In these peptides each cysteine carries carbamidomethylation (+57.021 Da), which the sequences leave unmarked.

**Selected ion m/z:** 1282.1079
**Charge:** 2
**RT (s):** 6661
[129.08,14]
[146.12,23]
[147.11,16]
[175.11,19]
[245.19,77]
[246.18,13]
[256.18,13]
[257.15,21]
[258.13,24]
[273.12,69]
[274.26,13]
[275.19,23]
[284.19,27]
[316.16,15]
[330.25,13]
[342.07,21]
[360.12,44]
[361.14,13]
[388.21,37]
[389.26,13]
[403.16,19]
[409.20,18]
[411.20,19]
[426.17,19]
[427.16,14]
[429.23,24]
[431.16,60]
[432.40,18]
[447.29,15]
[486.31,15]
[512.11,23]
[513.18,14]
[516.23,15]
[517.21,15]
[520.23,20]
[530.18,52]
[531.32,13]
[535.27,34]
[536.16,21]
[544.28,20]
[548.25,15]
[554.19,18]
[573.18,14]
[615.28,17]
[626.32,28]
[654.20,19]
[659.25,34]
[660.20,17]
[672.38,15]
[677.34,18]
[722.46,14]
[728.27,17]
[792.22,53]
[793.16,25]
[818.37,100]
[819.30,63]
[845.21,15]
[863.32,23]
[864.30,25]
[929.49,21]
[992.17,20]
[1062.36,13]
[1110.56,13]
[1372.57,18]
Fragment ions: 147.11 is y1 | 275.19 is y2 | 388.21 is y3 | 535.27 is y4 | 818.37 is y6 | 273.12 is b2 | 360.12 is b3 | 447.29 is b4 | 548.25 is b5 | 677.34 is b6 | 792.22 is b7 | 863.32 is b8 | 129.08 is y1-H2O | 257.15 is y2-H2O | 258.13 is y2-NH3 | 517.21 is y4-H2O | 929.49 is y7-NH3 | 342.07 is b3-H2O | 429.23 is b4-H2O | 530.18 is b5-H2O | 659.25 is b6-H2O | 245.19 is a2 | 520.23 is a5 | 361.14 is b3 isotope | 389.26 is y3 isotope | 531.32 is b5-H2O isotope | 660.20 is b6-H2O isotope | 793.16 is b7 isotope | 819.30 is y6 isotope
Putative peptide: [Delta:H(2)C(2)]-VFSSTEDAESIFDYQPWFIQK
Reliability: probable, 90%
Bond coverage: 12 of 20 | Neutral mass: 2562.201 Da

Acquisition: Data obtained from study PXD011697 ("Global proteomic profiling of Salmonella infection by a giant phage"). The sample was obtained from Salmonella phage SPN3US. Proteolytic enzyme: trypsin. MS/MS acquired on Orbitrap Fusion Lumos. Fragments were measured at unit resolution, so match them within 0.5 m/z.